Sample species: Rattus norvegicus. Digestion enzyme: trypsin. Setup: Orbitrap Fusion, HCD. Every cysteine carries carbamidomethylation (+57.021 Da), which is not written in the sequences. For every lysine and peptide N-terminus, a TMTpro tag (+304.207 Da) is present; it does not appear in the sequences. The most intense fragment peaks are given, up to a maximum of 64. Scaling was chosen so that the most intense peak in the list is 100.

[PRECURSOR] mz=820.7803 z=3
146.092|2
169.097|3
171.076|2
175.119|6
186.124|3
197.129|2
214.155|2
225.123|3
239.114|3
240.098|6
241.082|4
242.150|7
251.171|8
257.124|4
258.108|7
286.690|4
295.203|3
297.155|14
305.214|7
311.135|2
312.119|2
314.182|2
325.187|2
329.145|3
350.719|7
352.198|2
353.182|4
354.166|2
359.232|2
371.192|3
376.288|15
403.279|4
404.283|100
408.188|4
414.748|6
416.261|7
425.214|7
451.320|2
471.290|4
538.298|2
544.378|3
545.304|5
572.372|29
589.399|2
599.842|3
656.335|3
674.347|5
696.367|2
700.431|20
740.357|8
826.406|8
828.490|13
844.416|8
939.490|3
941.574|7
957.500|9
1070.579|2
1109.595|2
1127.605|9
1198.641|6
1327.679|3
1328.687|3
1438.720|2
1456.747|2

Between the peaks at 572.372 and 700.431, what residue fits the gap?
Spacing 128.059 -> glutamine (Q), residue mass 128.059.

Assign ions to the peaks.
169.10 PA internal, 175.12 y1, 214.16 QL-CO internal, 240.10 QE-H2O internal, 242.15 QL internal, 257.12 QQ internal, 258.11 QE internal, 297.16 PAQ internal, 305.21 whole tag, 311.14 QEA-H2O internal, 329.15 QEA internal, 353.18 LQE-H2O internal, 371.19 LQE internal, 376.29 a1, 404.28 b1, 416.26 y3, 425.21 PAQQ internal, 538.30 PAQQL internal, 544.38 a3, 545.30 y4, 572.37 b3, 656.34 y5-H2O, 674.35 y5, 700.43 b4, 828.49 b5, 844.42 y7-CH4SO, 941.57 b6, 957.50 y8-CH4SO, 1070.58 y9-CH4SO, 1127.61 y10-CH4SO, 1198.64 y11-CH4SO, 1327.68 y12-CH4SO, 1328.69 y12-CH4SO M+1

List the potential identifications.
VPAQQLQEAGILSM(ox)EELQR
Assignment confidence: fairly high, 90%
Not ruled out: none found